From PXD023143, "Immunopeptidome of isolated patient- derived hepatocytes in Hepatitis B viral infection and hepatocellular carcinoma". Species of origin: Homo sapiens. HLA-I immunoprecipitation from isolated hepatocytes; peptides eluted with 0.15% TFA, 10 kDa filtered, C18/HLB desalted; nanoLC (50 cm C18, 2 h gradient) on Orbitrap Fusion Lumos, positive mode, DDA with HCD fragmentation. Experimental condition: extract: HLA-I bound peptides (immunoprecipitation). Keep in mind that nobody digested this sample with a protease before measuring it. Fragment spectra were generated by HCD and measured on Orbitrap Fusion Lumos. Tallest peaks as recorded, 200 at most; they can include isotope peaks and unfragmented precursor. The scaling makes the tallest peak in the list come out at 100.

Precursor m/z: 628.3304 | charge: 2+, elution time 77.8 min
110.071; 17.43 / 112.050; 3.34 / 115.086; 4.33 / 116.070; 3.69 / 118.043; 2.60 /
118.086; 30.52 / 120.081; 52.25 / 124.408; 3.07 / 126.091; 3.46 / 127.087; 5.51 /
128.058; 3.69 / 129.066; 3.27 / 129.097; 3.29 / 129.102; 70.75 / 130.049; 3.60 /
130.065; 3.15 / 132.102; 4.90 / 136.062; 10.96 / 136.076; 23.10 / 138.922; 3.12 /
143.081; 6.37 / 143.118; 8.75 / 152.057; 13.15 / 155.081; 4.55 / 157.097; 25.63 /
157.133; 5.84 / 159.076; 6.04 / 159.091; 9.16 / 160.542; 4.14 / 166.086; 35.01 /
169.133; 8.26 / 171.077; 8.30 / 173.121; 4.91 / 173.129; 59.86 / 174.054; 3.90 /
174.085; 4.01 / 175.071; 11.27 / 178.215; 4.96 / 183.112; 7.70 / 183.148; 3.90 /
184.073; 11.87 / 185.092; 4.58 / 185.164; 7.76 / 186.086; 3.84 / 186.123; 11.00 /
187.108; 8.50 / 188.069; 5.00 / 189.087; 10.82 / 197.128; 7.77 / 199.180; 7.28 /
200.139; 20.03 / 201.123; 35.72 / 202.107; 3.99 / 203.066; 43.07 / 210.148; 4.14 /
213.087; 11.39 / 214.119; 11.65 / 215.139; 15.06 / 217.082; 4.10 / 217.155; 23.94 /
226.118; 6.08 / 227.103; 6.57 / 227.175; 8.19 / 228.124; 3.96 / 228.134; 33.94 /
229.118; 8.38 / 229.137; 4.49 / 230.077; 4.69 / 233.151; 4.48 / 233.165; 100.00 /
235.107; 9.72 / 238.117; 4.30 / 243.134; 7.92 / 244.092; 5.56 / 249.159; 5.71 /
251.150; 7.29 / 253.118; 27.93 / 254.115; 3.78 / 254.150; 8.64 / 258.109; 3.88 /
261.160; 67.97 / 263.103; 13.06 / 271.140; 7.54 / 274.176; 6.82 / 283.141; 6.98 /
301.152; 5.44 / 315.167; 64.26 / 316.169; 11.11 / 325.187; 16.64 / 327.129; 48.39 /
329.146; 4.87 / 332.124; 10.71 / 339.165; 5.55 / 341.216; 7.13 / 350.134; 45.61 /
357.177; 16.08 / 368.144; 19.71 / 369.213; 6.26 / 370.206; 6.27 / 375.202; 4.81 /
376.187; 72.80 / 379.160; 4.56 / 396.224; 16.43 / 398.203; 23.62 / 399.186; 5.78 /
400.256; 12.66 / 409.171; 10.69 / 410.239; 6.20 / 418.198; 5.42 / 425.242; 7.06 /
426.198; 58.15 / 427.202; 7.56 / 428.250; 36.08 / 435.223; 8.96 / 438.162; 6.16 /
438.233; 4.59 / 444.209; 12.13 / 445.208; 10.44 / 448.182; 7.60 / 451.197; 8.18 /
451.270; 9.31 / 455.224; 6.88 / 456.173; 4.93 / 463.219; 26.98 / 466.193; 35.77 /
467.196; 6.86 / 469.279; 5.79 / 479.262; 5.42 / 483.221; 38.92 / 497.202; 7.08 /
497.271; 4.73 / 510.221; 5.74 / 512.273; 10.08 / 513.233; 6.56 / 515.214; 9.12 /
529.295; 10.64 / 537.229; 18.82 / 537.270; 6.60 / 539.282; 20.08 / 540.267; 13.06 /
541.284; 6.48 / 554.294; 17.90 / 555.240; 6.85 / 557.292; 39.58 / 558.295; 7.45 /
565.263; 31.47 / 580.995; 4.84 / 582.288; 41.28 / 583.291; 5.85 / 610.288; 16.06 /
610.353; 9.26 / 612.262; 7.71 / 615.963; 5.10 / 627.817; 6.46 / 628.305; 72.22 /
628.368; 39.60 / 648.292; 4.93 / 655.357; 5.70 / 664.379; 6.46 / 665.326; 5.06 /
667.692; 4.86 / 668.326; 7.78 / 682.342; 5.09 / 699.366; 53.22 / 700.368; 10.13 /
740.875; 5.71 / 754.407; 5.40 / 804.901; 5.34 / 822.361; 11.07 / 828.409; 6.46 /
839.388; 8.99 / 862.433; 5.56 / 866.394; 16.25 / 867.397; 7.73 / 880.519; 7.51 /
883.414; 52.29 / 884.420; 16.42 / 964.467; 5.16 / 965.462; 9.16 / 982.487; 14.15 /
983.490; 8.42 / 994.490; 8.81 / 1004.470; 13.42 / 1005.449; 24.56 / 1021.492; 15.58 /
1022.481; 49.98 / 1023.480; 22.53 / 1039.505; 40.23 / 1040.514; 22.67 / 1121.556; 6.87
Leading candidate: SLNLEPDNVGVV (near certain)
Elemental formula: C54H90N14O20
Precursor mass error: +0.5 ppm
Intensity explained: 36%
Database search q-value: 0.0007
Protein: ATP synthase F(1) complex subunit alpha, mitochondrial (ATP5F1A, P25705)
Protein positions: 106-117
Organism: Homo sapiens
Precursor neutral mass: 1254.646 Da
Stretches of unproven order: S1-L2, P6-N8
Peak identities: 118.086 is y1; 173.129 is a2; 183.112 is b2-H2O; 201.123 is b2; 217.155 is y2; 271.140 is int. NVG; 274.176 is y3; 315.167 is b3; 316.169 is b3+i; 327.129 is int. PDN; 329.146 is int. DNV; 339.165 is int. NLE-H2O; 341.216 is int. LNL; 357.177 is int. NLE; 370.206 is int. NVGV; 400.256 is a4; 410.239 is b4-H2O; 426.198 is int. PDNV; 427.202 is int. PDNV+i; 428.250 is b4; 456.173 is int. EPDN; 483.221 is int. PDNVG; 529.295 is a5; 539.282 is b5-H2O; 540.267 is b5-NH3; 557.292 is b5; 558.295 is b5+i; 582.288 is int. PDNVGV; 583.291 is int. PDNVGV+i; 682.342 is y7-NH3; 699.366 is y7; 700.368 is y7+i; 828.409 is y8; 866.394 is b8-NH3; 867.397 is b8-NH3+i; 883.414 is b8; 884.420 is b8+i; 964.467 is b9-H2O; 965.462 is b9-NH3; 982.487 is b9; 983.490 is b9+i; 1021.492 is b10-H2O; 1022.481 is b10-NH3; 1023.480 is b10-NH3+i; 1039.505 is b10; 1040.514 is b10+i; 1121.556 is b11-NH3